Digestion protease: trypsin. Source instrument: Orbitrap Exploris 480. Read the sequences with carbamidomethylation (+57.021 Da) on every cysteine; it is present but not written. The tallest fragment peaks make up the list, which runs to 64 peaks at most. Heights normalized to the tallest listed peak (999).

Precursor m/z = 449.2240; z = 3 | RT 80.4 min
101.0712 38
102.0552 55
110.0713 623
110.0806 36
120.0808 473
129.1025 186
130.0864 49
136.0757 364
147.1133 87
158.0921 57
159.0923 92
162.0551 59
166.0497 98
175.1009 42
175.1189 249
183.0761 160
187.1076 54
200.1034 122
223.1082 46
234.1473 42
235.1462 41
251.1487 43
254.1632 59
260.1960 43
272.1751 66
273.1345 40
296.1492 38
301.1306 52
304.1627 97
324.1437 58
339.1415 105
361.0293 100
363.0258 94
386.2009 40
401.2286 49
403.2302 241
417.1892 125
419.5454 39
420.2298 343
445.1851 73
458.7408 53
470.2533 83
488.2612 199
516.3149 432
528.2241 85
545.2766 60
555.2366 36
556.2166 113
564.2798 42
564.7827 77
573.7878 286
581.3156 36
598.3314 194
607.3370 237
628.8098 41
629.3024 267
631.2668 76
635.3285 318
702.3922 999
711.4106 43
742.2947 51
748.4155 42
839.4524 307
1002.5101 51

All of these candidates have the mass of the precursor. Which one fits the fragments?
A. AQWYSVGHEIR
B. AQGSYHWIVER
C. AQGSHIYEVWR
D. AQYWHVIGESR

Best fit: B

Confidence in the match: 0.90
Fragment matches:
702.3922  y5
110.0713  H immonium
516.3149  y4
136.0757  Y immonium
420.2298  y6²⁺
839.4524  y6
573.7878  y9²⁺
629.3024  y10-NH3²⁺
175.1189  y1
403.2302  y3
183.0761  b2-NH3
200.1034  b2
304.1627  y2
159.0923  W immonium
564.7827  y9-H2O²⁺
445.1851  GSYH internal
545.2766  y8²⁺
324.1437  HW internal
158.0921  y1-NH3
102.0552  E immonium
301.1306  YH internal
1002.5101  y7
628.8098  y10-H2O²⁺
386.2009  y3-NH3
273.1345  YH-CO internal
101.0712  Q immonium
296.1492  HW-CO internal
Probable second peptide in the scan: RPFSFINSHIK (3+, m/z 449.25): y1 147.1133, b2 254.1632, y2 260.1960, b3 401.2286, b4 488.2612, y5 598.3314, b5 635.3285, y6 711.4106, b6 748.4155